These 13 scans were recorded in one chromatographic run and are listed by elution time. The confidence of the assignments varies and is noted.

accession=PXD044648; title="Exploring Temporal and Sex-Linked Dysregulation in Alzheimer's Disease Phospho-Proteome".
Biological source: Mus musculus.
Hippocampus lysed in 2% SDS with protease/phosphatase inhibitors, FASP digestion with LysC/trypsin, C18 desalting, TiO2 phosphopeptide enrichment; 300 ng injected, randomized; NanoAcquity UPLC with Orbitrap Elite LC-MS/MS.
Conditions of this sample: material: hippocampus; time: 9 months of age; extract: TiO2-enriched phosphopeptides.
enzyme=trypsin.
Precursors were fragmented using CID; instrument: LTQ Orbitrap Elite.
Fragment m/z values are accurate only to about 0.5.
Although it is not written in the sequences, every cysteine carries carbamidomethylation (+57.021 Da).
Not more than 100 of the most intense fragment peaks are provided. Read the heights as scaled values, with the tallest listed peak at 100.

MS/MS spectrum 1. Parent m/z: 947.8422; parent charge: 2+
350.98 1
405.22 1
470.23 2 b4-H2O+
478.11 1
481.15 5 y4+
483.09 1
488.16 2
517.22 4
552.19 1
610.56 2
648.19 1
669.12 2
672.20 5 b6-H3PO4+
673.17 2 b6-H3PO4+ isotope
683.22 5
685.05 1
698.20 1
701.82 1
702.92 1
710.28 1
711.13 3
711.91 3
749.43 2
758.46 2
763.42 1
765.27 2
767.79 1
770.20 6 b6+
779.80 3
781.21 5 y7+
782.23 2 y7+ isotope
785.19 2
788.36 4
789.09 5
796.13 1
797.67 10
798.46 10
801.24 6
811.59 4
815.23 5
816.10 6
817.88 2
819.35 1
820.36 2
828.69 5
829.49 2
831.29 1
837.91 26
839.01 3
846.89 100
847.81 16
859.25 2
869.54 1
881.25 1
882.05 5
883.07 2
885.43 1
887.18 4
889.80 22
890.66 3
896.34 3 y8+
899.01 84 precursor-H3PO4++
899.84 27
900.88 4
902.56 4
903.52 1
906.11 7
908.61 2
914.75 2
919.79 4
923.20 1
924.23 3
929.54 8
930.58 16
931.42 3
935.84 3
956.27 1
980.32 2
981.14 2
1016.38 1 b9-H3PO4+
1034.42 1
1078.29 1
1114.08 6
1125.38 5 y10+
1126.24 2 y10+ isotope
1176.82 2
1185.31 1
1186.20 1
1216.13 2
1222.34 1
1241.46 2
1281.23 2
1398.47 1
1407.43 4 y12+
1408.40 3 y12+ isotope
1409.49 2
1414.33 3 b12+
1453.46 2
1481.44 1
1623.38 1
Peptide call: RDTDS(+79.97)DTQDANDSSCK - strong
Mass error: +0.8 ppm
Backbone bonds with an ion: 5 of 15

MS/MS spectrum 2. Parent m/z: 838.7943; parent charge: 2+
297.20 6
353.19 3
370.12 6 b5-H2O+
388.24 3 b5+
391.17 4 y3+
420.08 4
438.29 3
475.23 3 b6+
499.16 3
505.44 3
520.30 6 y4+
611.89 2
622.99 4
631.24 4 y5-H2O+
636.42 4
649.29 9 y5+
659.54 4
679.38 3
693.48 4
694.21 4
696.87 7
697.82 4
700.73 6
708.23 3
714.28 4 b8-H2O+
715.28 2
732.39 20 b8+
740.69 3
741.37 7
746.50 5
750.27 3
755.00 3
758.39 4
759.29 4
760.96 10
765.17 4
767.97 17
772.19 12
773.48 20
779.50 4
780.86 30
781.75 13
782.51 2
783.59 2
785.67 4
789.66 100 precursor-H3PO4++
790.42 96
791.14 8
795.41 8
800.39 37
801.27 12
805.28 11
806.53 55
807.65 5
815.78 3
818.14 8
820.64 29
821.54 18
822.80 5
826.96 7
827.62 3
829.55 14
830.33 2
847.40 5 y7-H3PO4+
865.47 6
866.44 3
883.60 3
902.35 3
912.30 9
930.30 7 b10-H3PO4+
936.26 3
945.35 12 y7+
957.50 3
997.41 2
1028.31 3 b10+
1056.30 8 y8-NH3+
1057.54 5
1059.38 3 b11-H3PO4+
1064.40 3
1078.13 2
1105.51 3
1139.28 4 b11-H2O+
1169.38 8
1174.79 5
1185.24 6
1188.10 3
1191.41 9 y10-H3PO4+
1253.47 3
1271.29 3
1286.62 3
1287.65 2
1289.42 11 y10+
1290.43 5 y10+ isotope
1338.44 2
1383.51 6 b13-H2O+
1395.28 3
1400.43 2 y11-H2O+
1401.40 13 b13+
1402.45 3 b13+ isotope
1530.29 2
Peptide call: GGGSESEQS(+79.97)EEEDEK - very strong
Mass error: +0.4 ppm
Backbone bonds with an ion: 7 of 14
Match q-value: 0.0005

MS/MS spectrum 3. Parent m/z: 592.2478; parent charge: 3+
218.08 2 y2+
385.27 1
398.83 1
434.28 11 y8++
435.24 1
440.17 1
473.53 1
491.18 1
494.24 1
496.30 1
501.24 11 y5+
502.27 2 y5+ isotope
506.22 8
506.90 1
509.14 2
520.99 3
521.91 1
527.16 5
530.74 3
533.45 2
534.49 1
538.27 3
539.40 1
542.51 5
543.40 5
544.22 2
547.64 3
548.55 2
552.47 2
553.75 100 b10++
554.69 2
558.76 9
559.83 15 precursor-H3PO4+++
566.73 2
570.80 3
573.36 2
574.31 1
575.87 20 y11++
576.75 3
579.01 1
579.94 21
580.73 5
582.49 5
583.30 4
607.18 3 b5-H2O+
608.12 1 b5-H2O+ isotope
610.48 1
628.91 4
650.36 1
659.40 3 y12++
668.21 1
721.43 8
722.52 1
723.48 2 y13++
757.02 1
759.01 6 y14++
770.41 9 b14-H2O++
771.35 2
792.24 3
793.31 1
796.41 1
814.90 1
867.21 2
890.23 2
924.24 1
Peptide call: EEAKS(+79.97)PGEAKS(+79.97)PGEAK - very strong
Mass error: -0.4 ppm
Backbone bonds with an ion: 8 of 15
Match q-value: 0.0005

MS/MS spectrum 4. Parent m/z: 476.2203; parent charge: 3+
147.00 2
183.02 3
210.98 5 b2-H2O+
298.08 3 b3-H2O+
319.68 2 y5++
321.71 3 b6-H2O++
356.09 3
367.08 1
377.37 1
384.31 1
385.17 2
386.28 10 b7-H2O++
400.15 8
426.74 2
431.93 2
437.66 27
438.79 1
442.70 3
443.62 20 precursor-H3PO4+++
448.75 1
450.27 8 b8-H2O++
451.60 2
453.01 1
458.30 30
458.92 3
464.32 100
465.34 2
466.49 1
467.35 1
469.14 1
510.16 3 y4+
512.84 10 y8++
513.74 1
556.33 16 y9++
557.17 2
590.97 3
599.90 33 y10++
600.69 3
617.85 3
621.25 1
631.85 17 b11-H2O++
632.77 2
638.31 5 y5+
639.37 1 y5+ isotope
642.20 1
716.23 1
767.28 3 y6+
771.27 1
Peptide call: EVSSKEEQS(+79.97)PVK - very strong
Mass error: +0.2 ppm
Backbone bonds with an ion: 6 of 11
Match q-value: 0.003

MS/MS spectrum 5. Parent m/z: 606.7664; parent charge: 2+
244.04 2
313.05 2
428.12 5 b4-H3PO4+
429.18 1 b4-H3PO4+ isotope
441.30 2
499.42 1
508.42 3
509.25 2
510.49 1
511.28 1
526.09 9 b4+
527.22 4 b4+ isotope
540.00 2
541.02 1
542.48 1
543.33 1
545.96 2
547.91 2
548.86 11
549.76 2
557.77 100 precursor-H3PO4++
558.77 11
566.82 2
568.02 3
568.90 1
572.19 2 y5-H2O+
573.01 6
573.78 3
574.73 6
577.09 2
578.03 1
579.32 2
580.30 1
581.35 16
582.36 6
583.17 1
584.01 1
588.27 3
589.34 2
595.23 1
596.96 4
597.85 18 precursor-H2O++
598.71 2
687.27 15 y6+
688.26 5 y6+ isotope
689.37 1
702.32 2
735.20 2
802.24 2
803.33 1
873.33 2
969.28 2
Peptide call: RSS(+79.97)DPSLNEK - moderate / RS(+79.97)SDPSLNEK - very weak
The fragments leave the site open.

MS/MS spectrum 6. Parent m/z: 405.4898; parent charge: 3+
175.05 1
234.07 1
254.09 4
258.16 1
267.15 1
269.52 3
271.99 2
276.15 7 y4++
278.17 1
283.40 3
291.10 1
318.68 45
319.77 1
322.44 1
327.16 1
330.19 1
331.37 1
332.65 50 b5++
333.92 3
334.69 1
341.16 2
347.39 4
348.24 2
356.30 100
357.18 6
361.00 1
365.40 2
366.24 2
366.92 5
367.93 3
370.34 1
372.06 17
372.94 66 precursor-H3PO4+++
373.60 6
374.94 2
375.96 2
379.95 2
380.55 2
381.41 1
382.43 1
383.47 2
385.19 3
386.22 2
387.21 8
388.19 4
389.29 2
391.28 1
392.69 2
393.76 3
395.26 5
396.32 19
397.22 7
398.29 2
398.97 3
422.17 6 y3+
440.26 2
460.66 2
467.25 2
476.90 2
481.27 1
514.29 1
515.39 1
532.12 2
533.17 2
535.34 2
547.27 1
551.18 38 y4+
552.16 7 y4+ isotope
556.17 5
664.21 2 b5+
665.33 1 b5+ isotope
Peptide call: HYS(+79.97)PVECDK - strong / HY(+79.97)SPVECDK - very weak
The fragments leave the site open.
Mass error: +0.1 ppm
Backbone bonds with an ion: 2 of 8

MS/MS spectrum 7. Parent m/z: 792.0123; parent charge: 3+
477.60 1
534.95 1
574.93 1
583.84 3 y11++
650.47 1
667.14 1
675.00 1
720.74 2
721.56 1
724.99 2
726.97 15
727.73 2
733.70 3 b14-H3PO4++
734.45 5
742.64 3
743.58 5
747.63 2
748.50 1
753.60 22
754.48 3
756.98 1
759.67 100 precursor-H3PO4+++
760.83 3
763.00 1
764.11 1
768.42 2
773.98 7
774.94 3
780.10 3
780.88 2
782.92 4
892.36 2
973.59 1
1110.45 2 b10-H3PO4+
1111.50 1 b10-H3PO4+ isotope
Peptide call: SPERTEEVLS(+79.97)PDGSPSKS(+79.97)PSK - very weak / S(+79.97)PERTEEVLSPDGSPSKS(+79.97)PSK - very weak / SPERTEEVLS(+79.97)PDGS(+79.97)PSKSPSK - very weak / S(+79.97)PERTEEVLSPDGS(+79.97)PSKSPSK - very weak
The fragments leave the site open.

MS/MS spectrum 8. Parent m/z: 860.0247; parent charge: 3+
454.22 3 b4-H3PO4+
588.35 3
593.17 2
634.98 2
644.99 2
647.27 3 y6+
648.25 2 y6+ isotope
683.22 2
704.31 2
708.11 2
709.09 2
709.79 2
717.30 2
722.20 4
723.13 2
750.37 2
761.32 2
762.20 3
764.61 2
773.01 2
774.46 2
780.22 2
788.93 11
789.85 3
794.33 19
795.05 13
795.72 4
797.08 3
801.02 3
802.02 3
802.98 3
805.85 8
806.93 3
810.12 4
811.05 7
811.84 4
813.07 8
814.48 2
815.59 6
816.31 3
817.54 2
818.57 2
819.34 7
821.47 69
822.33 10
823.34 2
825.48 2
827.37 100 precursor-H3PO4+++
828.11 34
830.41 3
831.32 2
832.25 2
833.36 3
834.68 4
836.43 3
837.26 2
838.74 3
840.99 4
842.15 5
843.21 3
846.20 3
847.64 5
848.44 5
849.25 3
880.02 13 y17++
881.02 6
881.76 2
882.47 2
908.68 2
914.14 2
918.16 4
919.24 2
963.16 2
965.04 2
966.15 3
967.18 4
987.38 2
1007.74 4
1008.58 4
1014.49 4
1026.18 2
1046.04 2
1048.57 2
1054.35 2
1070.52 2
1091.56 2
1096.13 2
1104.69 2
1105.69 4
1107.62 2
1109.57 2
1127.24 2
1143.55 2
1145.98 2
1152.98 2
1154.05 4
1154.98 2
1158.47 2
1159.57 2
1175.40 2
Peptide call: RDS(+79.97)LTS(+79.97)PEDELGAEVGDEAGDKK - strong / RDSLT(+79.97)S(+79.97)PEDELGAEVGDEAGDKK - very weak / RDS(+79.97)LT(+79.97)SPEDELGAEVGDEAGDKK - very weak
The fragments leave the site open.
Mass error: +0.1 ppm
Backbone bonds with an ion: 2 of 22
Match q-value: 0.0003

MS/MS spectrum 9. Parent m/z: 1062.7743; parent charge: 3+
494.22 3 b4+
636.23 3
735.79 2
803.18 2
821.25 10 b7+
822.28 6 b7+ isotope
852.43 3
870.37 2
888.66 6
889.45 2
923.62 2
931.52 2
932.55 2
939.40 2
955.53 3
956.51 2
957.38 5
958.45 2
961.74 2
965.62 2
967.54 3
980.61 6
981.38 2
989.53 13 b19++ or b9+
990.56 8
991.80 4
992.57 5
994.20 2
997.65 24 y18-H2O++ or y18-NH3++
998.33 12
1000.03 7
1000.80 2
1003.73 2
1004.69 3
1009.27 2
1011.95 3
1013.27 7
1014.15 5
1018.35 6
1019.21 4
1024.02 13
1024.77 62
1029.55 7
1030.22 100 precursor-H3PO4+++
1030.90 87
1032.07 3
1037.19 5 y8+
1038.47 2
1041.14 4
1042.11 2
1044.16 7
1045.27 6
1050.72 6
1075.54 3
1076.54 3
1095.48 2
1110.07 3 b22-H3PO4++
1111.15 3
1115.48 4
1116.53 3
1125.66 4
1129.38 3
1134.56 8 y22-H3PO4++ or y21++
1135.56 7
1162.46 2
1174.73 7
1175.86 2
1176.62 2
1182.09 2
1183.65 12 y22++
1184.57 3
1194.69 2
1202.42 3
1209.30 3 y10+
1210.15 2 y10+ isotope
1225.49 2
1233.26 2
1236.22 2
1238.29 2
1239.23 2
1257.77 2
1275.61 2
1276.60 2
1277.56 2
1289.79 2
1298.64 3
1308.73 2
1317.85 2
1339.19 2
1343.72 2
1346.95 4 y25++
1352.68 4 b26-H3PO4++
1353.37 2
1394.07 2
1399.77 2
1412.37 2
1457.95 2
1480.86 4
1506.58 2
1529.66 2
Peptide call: KYSDVEVPASVTGHSFASDGDS(+79.97)GTCS(+79.97)PLR - weak / KYSDVEVPASVTGHSFAS(+79.97)DGDSGTCS(+79.97)PLR - very weak / KYSDVEVPASVTGHS(+79.97)FASDGDSGTCS(+79.97)PLR - very weak
The fragments leave the site open.

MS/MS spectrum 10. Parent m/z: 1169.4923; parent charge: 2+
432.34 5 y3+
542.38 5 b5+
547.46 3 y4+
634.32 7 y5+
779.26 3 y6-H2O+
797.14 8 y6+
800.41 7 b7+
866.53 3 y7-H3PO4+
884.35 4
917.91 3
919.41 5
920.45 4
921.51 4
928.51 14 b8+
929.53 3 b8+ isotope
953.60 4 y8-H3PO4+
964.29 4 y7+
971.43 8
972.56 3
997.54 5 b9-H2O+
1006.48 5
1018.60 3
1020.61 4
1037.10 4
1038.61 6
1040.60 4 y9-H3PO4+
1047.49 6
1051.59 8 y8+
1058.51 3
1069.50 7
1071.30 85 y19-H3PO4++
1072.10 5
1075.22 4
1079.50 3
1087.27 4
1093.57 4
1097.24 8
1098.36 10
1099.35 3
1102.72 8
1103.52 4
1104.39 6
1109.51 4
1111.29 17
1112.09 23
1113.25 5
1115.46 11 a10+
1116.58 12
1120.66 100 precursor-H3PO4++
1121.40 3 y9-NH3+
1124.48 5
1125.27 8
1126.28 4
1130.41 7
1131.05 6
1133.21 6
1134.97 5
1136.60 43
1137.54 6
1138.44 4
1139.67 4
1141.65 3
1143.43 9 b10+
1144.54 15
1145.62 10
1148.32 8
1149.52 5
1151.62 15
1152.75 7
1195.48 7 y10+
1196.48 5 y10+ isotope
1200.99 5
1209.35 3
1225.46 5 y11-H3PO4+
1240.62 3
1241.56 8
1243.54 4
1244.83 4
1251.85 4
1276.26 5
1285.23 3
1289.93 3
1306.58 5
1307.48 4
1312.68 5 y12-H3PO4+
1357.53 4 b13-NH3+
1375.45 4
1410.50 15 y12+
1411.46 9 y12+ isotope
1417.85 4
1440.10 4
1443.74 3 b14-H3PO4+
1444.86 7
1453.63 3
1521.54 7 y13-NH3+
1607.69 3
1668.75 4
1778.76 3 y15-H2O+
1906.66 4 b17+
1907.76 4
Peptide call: VAELEEEQSQGSSS(+79.97)YSDWVK - weak / VAELEEEQSQGS(+79.97)SSYSDWVK - very weak / VAELEEEQSQGSS(+79.97)SYSDWVK - very weak / VAELEEEQSQGSSSYS(+79.97)DWVK - very weak
The fragments leave the site open.

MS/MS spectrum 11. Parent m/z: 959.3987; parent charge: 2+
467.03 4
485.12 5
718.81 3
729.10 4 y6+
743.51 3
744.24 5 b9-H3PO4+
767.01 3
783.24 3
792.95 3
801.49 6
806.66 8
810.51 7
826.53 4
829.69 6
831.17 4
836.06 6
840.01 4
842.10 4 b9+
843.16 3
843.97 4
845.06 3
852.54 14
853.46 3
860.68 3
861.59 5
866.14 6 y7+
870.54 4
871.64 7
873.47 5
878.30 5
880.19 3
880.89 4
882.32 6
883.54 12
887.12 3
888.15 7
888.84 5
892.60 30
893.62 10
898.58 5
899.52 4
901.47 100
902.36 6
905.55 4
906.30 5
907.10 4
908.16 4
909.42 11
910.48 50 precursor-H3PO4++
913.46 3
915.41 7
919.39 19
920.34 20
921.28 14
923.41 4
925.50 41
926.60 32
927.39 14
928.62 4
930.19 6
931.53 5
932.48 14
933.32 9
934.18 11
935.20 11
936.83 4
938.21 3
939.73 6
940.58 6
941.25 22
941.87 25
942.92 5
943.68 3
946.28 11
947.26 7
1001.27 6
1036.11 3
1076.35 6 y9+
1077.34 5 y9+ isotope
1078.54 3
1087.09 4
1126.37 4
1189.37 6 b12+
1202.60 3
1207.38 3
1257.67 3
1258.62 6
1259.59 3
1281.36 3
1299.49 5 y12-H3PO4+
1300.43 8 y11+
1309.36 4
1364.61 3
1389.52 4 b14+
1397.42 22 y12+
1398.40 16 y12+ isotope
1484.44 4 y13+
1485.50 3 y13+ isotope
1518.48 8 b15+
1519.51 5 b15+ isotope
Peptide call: SATSSSPGS(+79.97)PLHSLETS(+79.97)L - moderate / SATSSSPGS(+79.97)PIHSLETS(+79.97)L - very weak / SATSSSPGS(+79.97)PIHSLET(+79.97)SL - very weak

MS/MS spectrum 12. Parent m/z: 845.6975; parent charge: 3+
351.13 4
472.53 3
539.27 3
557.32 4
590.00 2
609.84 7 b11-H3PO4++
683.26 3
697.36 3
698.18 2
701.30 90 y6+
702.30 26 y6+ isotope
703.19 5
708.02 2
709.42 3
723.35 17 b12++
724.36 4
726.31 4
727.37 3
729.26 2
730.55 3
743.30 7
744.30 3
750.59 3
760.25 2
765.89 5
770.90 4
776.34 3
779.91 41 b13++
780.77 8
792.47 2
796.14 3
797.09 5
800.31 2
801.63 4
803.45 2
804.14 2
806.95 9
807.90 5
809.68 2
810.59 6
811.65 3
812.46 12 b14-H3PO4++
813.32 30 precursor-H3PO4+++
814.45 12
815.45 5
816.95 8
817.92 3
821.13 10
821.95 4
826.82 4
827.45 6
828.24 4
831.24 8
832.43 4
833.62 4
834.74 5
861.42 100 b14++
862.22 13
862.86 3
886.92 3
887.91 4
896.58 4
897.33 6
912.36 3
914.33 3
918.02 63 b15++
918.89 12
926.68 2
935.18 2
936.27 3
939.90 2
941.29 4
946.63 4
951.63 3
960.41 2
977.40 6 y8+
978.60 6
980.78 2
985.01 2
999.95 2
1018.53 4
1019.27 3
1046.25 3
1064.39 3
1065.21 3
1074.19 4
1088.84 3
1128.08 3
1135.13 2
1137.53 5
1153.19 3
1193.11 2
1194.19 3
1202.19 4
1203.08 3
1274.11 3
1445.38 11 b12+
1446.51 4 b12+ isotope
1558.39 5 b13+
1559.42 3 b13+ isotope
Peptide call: (-17.03)-QNS(+79.97)ATERADS(+79.97)IEIYIPEAQTR - weak / (-17.03)-QNS(+79.97)AT(+79.97)ERADSIEIYIPEAQTR - very weak / (-17.03)-QNSAT(+79.97)ERADS(+79.97)IEIYIPEAQTR - very weak
The fragments leave the site open.

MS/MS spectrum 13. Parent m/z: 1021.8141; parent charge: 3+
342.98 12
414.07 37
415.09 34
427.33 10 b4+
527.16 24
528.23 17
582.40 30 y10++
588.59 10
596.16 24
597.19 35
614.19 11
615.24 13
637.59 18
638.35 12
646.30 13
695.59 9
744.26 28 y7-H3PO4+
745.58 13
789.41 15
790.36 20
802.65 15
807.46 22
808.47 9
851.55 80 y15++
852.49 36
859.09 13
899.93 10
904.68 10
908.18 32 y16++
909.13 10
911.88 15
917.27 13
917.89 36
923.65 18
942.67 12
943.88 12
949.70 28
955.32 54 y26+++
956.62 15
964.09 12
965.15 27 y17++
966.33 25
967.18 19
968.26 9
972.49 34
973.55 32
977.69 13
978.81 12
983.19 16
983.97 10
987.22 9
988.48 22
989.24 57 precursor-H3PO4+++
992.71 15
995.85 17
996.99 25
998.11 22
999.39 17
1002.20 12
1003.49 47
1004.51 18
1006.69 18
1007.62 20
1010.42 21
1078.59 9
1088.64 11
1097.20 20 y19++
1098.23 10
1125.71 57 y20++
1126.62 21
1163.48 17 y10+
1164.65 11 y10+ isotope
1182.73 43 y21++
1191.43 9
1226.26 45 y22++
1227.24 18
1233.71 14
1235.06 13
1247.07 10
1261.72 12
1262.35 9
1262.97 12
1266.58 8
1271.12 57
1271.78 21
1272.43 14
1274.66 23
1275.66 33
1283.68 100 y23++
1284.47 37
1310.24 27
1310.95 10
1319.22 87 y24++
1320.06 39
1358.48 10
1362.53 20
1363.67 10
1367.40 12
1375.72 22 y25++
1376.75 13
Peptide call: SLLLADSNGYTNLPDVVQPSHS(+79.97)PTENSK - moderate / SLLLADSNGYTNLPDVVQPS(+79.97)HSPTENSK - very weak / SLLLADSNGYTNLPDVVQPSHSPTENS(+79.97)K - very weak / SLLLADSNGYTNLPDVVQPSHSPT(+79.97)ENSK - very weak
The fragments leave the site open.